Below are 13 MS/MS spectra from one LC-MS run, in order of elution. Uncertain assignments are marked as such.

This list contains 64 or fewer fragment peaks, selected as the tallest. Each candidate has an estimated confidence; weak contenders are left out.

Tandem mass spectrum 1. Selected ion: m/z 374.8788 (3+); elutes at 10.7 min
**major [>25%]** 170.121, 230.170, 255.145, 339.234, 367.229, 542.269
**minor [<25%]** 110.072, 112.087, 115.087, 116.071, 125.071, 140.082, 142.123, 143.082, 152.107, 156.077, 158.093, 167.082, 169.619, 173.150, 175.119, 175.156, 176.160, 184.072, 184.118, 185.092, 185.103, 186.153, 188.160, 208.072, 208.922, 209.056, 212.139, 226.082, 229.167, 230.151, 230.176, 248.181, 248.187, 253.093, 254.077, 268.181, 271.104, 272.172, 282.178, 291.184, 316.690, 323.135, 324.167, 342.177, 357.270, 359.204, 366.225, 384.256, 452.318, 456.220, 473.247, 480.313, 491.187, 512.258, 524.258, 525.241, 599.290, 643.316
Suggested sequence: (+229.16)-HLTS(-18.01)NSPR
Confidence: 90%
Theoretical neutral mass: 1121.6144 Da
Precursor error: +0.1 ppm
Assigned peaks:
175.119	y1+
272.172	y2+
359.204	y3+
473.247	y4+
542.269	y5+
643.316	y6+
367.229	b1+
184.118	b1++
480.313	b2+
291.184	b3++
158.093	y1-NH3+
255.145	y2-NH3+
342.177	y3-NH3+
456.220	y4-NH3+
524.258	y5-H2O+
525.241	y5-NH3+
282.178	b3-H2O++
316.690	b4-H2O++
339.234	a1+
452.318	a2+
156.077	internal-S(-18.01)N-CO
167.082	internal-SP-H2O
184.072	internal-S(-18.01)N
185.092	internal-SP
253.093	internal-S(-18.01)NS-H2O
271.104	internal-S(-18.01)NS
110.072	imm H
112.087	imm R-NH3
230.170	cleaved tag

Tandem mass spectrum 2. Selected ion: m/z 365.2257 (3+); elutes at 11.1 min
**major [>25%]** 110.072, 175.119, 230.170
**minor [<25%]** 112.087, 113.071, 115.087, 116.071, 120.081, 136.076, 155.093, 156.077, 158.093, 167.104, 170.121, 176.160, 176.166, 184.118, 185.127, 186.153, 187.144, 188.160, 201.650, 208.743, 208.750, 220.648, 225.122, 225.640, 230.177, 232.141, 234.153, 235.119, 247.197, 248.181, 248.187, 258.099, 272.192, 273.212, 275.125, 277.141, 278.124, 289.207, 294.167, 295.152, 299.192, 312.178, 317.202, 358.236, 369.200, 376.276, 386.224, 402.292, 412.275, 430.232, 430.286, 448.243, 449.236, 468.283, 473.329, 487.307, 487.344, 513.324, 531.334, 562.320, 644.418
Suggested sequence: (+229.16)-SITLHHR isolated at M+1
Confidence: 45%
Other contenders: (+229.16)-SLTLHHR isolated at M+1 - 45%
Assigned peaks for the first candidate:
175.119	y1+
312.178	y2+
449.236	y3+
225.122	y3++
562.320	y4+
317.202	b1+
430.286	b2+
531.334	b3+
644.418	b4+
158.093	y1-NH3+
294.167	y2-H2O+
295.152	y2-NH3+
412.275	b2-H2O+
513.324	b3-H2O+
289.207	a1+
402.292	a2+
275.125	internal-HH
110.072	imm H
112.087	imm R-NH3
230.170	cleaved tag

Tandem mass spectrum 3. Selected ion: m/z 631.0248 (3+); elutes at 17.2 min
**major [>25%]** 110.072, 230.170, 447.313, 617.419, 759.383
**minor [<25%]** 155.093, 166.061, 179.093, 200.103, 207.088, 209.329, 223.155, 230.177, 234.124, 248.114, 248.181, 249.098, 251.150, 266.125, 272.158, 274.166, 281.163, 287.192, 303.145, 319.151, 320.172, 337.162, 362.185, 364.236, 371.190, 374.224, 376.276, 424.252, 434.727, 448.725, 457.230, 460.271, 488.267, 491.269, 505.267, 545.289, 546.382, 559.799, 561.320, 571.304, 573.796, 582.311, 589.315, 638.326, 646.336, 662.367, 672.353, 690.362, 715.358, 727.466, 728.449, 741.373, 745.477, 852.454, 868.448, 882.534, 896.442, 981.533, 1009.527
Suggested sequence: not identified

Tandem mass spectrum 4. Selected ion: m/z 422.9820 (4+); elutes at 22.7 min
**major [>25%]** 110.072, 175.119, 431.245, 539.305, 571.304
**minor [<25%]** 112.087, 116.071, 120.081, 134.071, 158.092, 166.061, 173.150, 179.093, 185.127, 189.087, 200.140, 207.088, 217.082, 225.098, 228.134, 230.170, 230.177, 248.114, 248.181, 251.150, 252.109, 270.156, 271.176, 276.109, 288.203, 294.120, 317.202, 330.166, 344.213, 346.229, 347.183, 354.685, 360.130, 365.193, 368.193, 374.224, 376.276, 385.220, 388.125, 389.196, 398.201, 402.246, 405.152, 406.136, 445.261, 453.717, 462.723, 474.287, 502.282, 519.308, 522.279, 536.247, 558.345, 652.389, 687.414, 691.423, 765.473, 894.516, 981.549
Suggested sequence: (+229.16)-SGGAS(-18.01)HSELIHNLR
Confidence: 85%
Theoretical neutral mass: 1687.8957 Da
Precursor error: +1.9 ppm
Assigned peaks:
175.119	y1+
288.203	y2+
402.246	y3+
539.305	y4+
270.156	y4++
652.389	y5+
765.473	y6+
894.516	y7+
981.549	y8+
317.202	b1+
374.224	b2+
431.245	b3+
502.282	b4+
571.304	b5+
354.685	b6++
398.201	b7++
462.723	b8++
158.092	y1-NH3+
271.176	y2-NH3+
385.220	y3-NH3+
522.279	y4-NH3+
389.196	b7-H2O++
453.717	b8-H2O++
346.229	a2+
474.287	a4+
179.093	internal-S(-18.01)H-CO
189.087	internal-SE-CO
200.140	internal-NL-CO
207.088	internal-S(-18.01)H
217.082	internal-SE
225.098	internal-HS
228.134	internal-NL
251.150	internal-IH
252.109	internal-HN
276.109	internal-S(-18.01)HS-H2O
294.120	internal-S(-18.01)HS
330.166	internal-SEL
365.193	internal-IHN
110.072	imm H
112.087	imm R-NH3
230.170	cleaved tag

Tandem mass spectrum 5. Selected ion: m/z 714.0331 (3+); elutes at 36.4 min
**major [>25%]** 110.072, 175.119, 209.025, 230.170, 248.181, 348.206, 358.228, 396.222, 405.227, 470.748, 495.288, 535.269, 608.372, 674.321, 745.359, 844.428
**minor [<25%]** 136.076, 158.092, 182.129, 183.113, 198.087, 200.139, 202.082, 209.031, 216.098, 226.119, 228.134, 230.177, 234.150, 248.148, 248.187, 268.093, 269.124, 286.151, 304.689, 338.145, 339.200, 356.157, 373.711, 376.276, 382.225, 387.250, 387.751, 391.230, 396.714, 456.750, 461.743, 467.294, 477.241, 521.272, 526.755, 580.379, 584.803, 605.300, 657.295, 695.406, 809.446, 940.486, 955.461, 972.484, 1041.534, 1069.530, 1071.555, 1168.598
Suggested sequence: (+229.16)-QHLSNMEVQVAS(-18.01)QSSQR
Confidence: 90%
Theoretical neutral mass: 2139.0694 Da
Precursor error: +3.8 ppm
Assigned peaks:
175.119	y1+
477.241	y4+
605.300	y5+
674.321	y6+
745.359	y7+
844.428	y8+
972.484	y9+
1071.555	y10+
358.228	b1+
495.288	b2+
248.148	b2++
608.372	b3+
304.689	b3++
695.406	b4+
348.206	b4++
809.446	b5+
405.227	b5++
940.486	b6+
470.748	b6++
1069.530	b7+
535.269	b7++
1168.598	b8+
584.803	b8++
158.092	y1-NH3+
286.151	y2-NH3+
657.295	y6-NH3+
955.461	y9-NH3+
339.200	b4-H2O++
396.222	b5-H2O++
396.714	b5-NH3++
461.743	b6-H2O++
526.755	b7-NH3++
467.294	a2+
580.379	a3+
1041.534	a7+
198.087	internal-S(-18.01)Q
200.139	internal-VQ-CO
202.082	internal-SN
216.098	internal-QS
228.134	internal-VQ
269.124	internal-AS(-18.01)Q
356.157	internal-AS(-18.01)QS
110.072	imm H
230.170	cleaved tag

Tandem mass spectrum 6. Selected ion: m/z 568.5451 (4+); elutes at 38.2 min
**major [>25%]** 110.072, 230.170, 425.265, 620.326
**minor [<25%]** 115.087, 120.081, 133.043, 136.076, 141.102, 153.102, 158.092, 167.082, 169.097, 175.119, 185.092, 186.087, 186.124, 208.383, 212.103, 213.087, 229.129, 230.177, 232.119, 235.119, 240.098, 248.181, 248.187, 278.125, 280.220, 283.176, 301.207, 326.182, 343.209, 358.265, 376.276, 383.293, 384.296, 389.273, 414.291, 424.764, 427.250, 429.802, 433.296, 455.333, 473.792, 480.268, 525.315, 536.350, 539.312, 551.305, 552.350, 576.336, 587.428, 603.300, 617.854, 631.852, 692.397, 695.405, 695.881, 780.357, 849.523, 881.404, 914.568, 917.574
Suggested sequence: (+229.16)-K(+229.16)FDPMGQQTC(+57.02)S(-18.01)AHPAR
Confidence: 90%
Theoretical neutral mass: 2270.1454 Da
Precursor error: +2.6 ppm
Assigned peaks:
175.119	y1+
343.209	y3+
480.268	y4+
551.305	y5+
620.326	y6+
780.357	y7+
881.404	y8+
587.428	b1+
849.523	b3+
425.265	b3++
473.792	b4++
539.312	b5++
631.852	b7++
695.881	b8++
158.092	y1-NH3+
229.129	y2-NH3+
326.182	y3-NH3+
603.300	y6-NH3+
141.102	internal-PA-CO
169.097	internal-PA
185.092	internal-DP-CO
186.087	internal-GQ
213.087	internal-DP
235.119	internal-HP
278.125	internal-S(-18.01)AH
110.072	imm H
120.081	imm F
133.043	imm C(cam)
230.170	cleaved tag

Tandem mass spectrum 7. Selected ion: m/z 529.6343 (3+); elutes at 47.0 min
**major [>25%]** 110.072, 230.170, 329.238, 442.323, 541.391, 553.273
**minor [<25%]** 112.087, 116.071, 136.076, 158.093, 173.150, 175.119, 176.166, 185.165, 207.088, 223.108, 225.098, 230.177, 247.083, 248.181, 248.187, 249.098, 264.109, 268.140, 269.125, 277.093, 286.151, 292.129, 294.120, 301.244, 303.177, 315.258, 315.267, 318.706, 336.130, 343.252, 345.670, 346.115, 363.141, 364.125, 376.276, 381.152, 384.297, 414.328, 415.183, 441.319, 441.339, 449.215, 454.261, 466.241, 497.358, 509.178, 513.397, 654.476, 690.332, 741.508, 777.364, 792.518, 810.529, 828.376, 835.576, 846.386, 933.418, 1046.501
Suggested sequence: (+229.16)-VIVLSS(-18.01)SHSYQR
Confidence: 90%
Theoretical neutral mass: 1585.8779 Da
Precursor error: +2.0 ppm
Assigned peaks:
175.119	y1+
303.177	y2+
466.241	y3+
553.273	y4+
690.332	y5+
345.670	y5++
777.364	y6+
846.386	y7+
933.418	y8+
1046.501	y9+
329.238	b1+
442.323	b2+
541.391	b3+
654.476	b4+
741.508	b5+
810.529	b6+
158.093	y1-NH3+
286.151	y2-NH3+
449.215	y3-NH3+
828.376	y7-H2O+
415.183	y7-NH3++
792.518	b6-H2O+
301.244	a1+
414.328	a2+
513.397	a3+
207.088	internal-SH-H2O
225.098	internal-SH
292.129	internal-YQ
294.120	internal-S(-18.01)SH
381.152	internal-SS(-18.01)SH
110.072	imm H
112.087	imm R-NH3
136.076	imm Y
230.170	cleaved tag

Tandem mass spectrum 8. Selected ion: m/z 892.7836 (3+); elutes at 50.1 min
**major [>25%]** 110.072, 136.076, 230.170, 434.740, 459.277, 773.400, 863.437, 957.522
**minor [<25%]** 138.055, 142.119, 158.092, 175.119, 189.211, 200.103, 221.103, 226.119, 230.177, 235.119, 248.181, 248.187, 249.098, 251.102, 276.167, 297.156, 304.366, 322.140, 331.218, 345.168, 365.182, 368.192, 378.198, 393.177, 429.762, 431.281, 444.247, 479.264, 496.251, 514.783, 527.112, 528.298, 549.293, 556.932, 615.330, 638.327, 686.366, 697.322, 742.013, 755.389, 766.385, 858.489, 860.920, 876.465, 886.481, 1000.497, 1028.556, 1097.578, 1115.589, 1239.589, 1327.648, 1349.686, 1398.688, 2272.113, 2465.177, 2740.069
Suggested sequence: (+229.16)-TQS(-18.01)SASLAASYAAQQHPQAAASYR
Confidence: 60%
Other contenders: (+229.16)-TQSS(-18.01)ASLAASYAAQQHPQAAASYR - 20%; (+229.16)-TQSSAS(-18.01)LAASYAAQQHPQAAASYR - 10%
Assigned peaks for the first candidate:
175.119	y1+
496.251	y4+
638.327	y6+
766.385	y7+
863.437	y8+
1000.497	y9+
1327.648	y12+
1398.688	y13+
331.218	b1+
459.277	b2+
528.298	b3+
615.330	b4+
686.366	b5+
773.400	b6+
886.481	b7+
957.522	b8+
1028.556	b9+
1115.589	b10+
1349.686	b12+
158.092	y1-NH3+
1239.589	y11-NH3+
755.389	b6-H2O+
1097.578	b10-H2O+
431.281	a2+
858.489	a7+
200.103	internal-AQ
226.119	internal-PQ
235.119	internal-HP
251.102	internal-SY
297.156	internal-PQA
322.140	internal-ASY
368.192	internal-PQAA
393.177	internal-AASY
110.072	imm H
136.076	imm Y
230.170	cleaved tag

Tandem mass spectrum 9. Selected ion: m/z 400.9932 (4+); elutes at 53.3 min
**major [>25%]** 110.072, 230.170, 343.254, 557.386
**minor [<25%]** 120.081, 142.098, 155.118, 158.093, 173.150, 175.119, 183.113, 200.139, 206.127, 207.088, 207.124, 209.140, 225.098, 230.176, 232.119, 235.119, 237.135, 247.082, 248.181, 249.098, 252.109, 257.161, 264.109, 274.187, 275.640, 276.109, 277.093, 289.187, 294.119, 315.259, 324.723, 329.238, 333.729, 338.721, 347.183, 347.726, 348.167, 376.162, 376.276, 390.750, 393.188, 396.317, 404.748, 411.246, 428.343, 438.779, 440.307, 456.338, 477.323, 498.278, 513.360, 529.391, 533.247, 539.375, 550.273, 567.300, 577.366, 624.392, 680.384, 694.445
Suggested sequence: (+229.16)-LLTHNLLS(-18.01)SHVR
Confidence: 85%
Other contenders: (+229.16)-LLTHNLLSS(-18.01)HVR - 5%
Theoretical neutral mass: 1599.9412 Da
Precursor error: +1.6 ppm
Assigned peaks for the first candidate:
175.119	y1+
274.187	y2+
411.246	y3+
206.127	y3++
498.278	y4+
567.300	y5+
680.384	y6+
343.254	b1+
456.338	b2+
557.386	b3+
694.445	b4+
347.726	b4++
404.748	b5++
158.093	y1-NH3+
257.161	y2-NH3+
550.273	y5-NH3+
275.640	y5-NH3++
539.375	b3-H2O+
338.721	b4-H2O++
315.259	a1+
428.343	a2+
529.391	a3+
155.118	internal-LS(-18.01)-CO
183.113	internal-LS(-18.01)
207.088	internal-SH-H2O
209.140	internal-HV-CO
225.098	internal-SH
237.135	internal-HV
252.109	internal-HN
276.109	internal-S(-18.01)SH-H2O
294.119	internal-S(-18.01)SH
393.188	internal-S(-18.01)SHV
110.072	imm H
230.170	cleaved tag

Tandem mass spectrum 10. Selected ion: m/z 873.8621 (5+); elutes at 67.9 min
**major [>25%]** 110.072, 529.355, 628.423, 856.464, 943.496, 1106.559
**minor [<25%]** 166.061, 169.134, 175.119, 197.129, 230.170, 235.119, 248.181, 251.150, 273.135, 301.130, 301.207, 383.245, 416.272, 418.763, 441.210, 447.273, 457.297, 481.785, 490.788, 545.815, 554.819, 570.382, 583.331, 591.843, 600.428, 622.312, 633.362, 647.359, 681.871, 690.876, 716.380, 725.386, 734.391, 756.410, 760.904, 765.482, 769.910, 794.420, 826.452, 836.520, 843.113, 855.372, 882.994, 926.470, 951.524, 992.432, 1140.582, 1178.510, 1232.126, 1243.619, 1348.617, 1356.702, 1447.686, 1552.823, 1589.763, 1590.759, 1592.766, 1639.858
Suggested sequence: (+229.16)-SVLVHAGSQGQSSALLHPSPTNQQASPVIHYSPTNQQLR isolated at M+1
Confidence: 98%
Theoretical neutral mass: 4363.2624 Da
Assigned peaks:
175.119	y1+
856.464	y7+
943.496	y8+
1106.559	y9+
1243.619	y10+
622.312	y10++
1356.702	y11+
1552.823	y13+
1639.858	y14+
1232.126	y22++
416.272	b2+
529.355	b3+
628.423	b4+
765.482	b5+
383.245	b5++
836.520	b6+
418.763	b6++
447.273	b7++
490.788	b8++
554.819	b9++
583.331	b10++
647.359	b11++
690.876	b12++
734.391	b13++
769.910	b14++
826.452	b15++
882.994	b16++
951.524	b17++
926.470	y8-NH3+
481.785	b8-H2O++
545.815	b9-H2O++
681.871	b12-H2O++
725.386	b13-H2O++
760.904	b14-H2O++
600.428	a4+
169.134	internal-PV-CO
197.129	internal-PV
235.119	internal-HP
251.150	internal-LH
273.135	internal-HY-CO
301.130	internal-HY
441.210	internal-PTNQ
110.072	imm H
230.170	cleaved tag

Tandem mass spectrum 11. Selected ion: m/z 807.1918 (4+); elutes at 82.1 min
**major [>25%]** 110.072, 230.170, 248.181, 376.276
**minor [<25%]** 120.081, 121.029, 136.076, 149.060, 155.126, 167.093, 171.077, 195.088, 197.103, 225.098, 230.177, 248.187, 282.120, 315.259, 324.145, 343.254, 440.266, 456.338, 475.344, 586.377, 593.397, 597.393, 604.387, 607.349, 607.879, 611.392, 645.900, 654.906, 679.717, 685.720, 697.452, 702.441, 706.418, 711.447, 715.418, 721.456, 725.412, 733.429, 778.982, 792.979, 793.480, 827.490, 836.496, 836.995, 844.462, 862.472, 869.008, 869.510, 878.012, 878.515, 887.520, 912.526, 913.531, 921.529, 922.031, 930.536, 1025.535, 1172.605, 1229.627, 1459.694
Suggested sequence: TK(+229.16)LLHQTGLSLYSTSHGFYEEEVK(+229.16)
Confidence: 90%
Theoretical neutral mass: 3224.7123 Da
Precursor error: +8.0 ppm
Assigned peaks:
376.276	y1+
475.344	y2+
604.387	y3+
733.429	y4+
862.472	y5+
1025.535	y6+
1172.605	y7+
1229.627	y8+
711.447	b11++
792.979	b12++
930.536	b15++
586.377	y3-H2O+
715.418	y4-H2O+
844.462	y5-H2O+
702.441	b11-H2O++
827.490	b13-H2O++
878.012	b14-H2O++
921.529	b15-H2O++
167.093	internal-HG-CO
195.088	internal-HG
197.103	internal-SH-CO
225.098	internal-SH
282.120	internal-SHG
110.072	imm H
120.081	imm F
136.076	imm Y
230.170	cleaved tag
793.480	b12++ isotope
878.515	b14-H2O++ isotope
922.031	b15-H2O++ isotope

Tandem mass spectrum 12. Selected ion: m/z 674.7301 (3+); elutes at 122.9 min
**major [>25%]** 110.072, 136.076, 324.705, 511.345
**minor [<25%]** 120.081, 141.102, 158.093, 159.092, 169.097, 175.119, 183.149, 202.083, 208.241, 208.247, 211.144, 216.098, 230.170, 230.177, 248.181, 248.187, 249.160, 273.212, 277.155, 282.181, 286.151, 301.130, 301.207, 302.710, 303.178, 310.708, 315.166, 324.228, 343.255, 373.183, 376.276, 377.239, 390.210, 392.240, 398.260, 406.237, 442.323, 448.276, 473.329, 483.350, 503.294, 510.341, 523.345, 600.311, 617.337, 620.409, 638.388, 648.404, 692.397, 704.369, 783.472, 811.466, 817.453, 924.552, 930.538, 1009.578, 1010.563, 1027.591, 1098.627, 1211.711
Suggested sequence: (+229.16)-APLHYLAPLLSNLSQR
Confidence: 99%
Theoretical neutral mass: 2021.1625 Da
Precursor error: +3.0 ppm
Assigned peaks:
175.119	y1+
303.178	y2+
390.210	y3+
503.294	y4+
617.337	y5+
704.369	y6+
817.453	y7+
930.538	y8+
1027.591	y9+
1098.627	y10+
1211.711	y11+
301.207	b1+
398.260	b2+
511.345	b3+
648.404	b4+
324.705	b4++
811.466	b5+
406.237	b5++
924.552	b6+
158.093	y1-NH3+
286.151	y2-NH3+
373.183	y3-NH3+
600.311	y5-NH3+
1009.578	y9-H2O+
1010.563	y9-NH3+
273.212	a1+
483.350	a3+
620.409	a4+
783.472	a5+
141.102	internal-AP-CO
169.097	internal-AP
183.149	internal-PL-CO
202.083	internal-SN
211.144	internal-PL
216.098	internal-SQ
249.160	internal-YL-CO
277.155	internal-YL
282.181	internal-LAP
301.130	internal-HY
315.166	internal-LSN
324.228	internal-PLL
638.388	internal-PLLSNL
110.072	imm H
136.076	imm Y
230.170	cleaved tag

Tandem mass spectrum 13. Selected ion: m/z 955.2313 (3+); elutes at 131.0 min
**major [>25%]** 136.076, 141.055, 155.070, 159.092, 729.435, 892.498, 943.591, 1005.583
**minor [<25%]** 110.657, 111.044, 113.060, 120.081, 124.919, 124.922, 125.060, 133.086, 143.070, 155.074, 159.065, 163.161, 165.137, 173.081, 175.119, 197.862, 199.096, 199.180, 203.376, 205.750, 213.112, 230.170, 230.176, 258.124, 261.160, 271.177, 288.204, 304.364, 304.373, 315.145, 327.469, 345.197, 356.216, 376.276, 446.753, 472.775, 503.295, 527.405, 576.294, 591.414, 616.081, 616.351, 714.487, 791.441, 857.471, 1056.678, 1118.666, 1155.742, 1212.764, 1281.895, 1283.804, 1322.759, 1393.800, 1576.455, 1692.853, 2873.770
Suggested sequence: (+229.16)-DIGTLYLLFGAWAGVLGTALSLLIR isolated at M+1
Confidence: 99%
Theoretical neutral mass: 2861.6622 Da
Assigned peaks:
175.119	y1+
288.204	y2+
714.487	y6+
943.591	y9+
1056.678	y10+
1155.742	y11+
1212.764	y12+
1283.804	y13+
345.197	b1+
616.351	b4+
729.435	b5+
892.498	b6+
1005.583	b7+
1118.666	b8+
1322.759	b10+
1393.800	b11+
271.177	y2-NH3+
258.124	internal-AW
261.160	internal-LF
315.145	internal-GAW
120.081	imm F
136.076	imm Y
159.092	imm W
230.170	cleaved tag

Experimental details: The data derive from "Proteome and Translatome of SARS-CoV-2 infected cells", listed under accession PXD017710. Derived from Homo sapiens. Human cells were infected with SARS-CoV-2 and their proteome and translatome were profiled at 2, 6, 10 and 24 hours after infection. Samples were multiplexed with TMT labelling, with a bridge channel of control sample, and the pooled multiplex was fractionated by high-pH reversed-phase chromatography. Methanol/chloroform precipitation, urea lysis, LysC/trypsin digestion, C18 SepPak desalting, TMT labelling, pooling, high-pH reversed-phase fractionation (8 fractions); Q Exactive HF. Experimental condition: run type: fraction series; material: cells; fraction: 8. Enzymatic digestion was performed using trypsin. Instrument = Q Exactive HF; fragmentation = HCD.